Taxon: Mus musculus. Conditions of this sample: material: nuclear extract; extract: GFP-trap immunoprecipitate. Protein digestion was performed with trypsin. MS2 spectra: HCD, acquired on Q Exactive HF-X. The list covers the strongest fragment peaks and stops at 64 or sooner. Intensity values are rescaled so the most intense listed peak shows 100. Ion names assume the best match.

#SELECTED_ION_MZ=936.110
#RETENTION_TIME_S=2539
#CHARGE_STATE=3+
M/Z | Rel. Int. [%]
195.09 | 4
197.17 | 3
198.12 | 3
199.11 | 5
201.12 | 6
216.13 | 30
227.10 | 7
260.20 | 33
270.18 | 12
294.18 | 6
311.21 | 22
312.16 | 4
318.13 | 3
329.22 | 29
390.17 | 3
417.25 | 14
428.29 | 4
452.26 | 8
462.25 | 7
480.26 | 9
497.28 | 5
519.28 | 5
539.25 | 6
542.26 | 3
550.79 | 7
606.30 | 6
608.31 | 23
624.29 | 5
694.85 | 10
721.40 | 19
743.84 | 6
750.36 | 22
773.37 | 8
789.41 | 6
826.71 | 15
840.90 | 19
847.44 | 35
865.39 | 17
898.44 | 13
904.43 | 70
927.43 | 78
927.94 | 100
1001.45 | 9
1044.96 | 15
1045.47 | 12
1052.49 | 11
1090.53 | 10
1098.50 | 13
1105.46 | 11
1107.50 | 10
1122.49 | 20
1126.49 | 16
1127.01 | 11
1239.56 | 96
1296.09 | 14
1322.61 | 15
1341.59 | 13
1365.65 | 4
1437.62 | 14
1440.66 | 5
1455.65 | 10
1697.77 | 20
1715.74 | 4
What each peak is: {"y9(2+)": 550.79, "y10(2+)": 608.31, "y17(2+)": 1001.45, "y18(2+)": 1044.96, "y19(2+)": 1126.49, "y21(2+)": 1239.56, "y21(3+)": 826.71, "y22(2+)": 1296.09, "b2": 216.13, "b3": 329.22, "b2-18": 198.12, "b2-17": 199.11, "b3-18": 311.21, "int PEY": 390.17}
Best match: SKLPEYSQAAEEEEDQETPSRNLR [90%]
Formula: C116H184N34O47; Theoretical neutral mass: 2805.3053 Da; Cleavages seen: 7 of 23; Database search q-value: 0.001; Protein: MKIAA0670 protein (Acin1, Q80TU6); Organism: Mus musculus; Order taken from the database: S1-K2, P4-E5, Q8-E14, Q16-R24